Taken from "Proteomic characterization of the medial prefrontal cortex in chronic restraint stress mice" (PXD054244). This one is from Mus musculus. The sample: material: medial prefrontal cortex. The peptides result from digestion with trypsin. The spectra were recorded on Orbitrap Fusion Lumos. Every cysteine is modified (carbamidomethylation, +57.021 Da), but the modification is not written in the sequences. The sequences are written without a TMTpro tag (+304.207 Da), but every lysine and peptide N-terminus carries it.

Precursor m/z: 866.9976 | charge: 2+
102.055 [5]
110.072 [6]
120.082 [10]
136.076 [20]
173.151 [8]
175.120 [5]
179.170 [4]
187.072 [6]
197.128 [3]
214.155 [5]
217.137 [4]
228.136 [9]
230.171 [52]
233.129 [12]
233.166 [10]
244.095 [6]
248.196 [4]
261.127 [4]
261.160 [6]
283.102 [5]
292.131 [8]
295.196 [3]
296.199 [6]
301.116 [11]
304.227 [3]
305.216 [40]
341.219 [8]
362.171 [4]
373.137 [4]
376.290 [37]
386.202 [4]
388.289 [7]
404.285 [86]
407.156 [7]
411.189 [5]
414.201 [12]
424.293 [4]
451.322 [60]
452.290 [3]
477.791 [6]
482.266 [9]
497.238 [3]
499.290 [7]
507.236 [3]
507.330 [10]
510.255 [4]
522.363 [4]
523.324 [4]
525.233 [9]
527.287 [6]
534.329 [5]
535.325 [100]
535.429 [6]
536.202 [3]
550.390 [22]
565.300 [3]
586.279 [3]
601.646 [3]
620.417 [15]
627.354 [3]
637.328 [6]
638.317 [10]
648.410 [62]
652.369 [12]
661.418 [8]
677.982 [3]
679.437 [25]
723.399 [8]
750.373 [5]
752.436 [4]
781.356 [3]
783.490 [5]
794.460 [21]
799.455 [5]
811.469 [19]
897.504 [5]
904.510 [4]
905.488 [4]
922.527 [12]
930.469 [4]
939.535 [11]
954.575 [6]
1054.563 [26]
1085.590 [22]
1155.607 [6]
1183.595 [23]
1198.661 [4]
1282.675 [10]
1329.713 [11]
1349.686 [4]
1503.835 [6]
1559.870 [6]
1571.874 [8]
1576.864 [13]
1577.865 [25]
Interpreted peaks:
451.32	y1
550.39	y2
679.44	y3
794.46	y4
922.53	y5
1085.59	y6
1198.66	y7
1329.71	y8
404.29	b1
535.33	b2
648.41	b3
811.47	b4
939.54	b5
1054.56	b6
1183.60	b7
1282.68	b8
661.42	y3-H2O
904.51	y5-H2O
905.49	y5-NH3
376.29	a1
507.33	a2
620.42	a3
1155.61	a7
244.10	QD internal
292.13	YQ internal
373.14	QDE internal
407.16	YQD internal
536.20	YQDE internal
102.06	immonium E
136.08	immonium Y
305.22	tag ion
Ranking:
1) VMIYQDEVK | near certain
Mods: only the fixed ones | Chemical formula: C66[13C]14H131N13[15N]4O22S | Calculated mass: 1731.9726 Da | Precursor error: +4.6 ppm | Explained intensity: 61% | Residues the ladder does not order: none